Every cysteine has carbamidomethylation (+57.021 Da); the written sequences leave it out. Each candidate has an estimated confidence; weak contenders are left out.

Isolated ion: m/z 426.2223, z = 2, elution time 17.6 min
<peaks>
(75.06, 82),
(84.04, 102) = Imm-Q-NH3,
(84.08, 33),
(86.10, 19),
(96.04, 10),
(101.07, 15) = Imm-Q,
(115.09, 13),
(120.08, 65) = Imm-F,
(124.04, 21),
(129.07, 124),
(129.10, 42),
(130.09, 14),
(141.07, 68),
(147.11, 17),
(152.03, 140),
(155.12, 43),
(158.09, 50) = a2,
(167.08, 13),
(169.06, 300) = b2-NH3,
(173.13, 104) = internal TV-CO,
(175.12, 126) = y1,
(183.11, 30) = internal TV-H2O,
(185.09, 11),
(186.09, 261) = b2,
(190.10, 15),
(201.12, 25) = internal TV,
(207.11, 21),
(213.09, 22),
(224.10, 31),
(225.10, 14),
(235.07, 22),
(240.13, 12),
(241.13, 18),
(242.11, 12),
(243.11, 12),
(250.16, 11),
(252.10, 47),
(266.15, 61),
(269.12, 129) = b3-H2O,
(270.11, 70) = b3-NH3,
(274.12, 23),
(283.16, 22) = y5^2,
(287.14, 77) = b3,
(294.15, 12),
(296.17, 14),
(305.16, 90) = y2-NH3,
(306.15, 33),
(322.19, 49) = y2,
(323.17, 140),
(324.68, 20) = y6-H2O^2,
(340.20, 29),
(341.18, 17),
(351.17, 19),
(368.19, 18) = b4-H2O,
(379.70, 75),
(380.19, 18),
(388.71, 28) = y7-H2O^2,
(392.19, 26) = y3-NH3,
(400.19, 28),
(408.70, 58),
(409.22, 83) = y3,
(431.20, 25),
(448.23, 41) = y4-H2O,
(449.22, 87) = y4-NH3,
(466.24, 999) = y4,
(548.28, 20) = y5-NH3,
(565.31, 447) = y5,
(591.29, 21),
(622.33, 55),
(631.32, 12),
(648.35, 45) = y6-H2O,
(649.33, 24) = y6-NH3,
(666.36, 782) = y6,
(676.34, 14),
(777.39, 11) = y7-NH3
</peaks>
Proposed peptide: GQTVGSFR (almost certain, 99%)
Theoretical neutral mass: 850.4297 Da; Mass error: +0.4 ppm; Intensity explained: 73%; Protein match: Protoporphyrinogen oxidase (KIW84_064321, A0A9D5A5Z7); Measured neutral mass: 850.430 Da

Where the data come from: Organism(s): Lathyrus oleraceus. The sample: material: chloroplast membrane fraction; extract: sucrose gradient membrane fraction, in-gel tryptic digest. Enzymatic digestion was performed using trypsin. The instrument was Orbitrap Eclipse.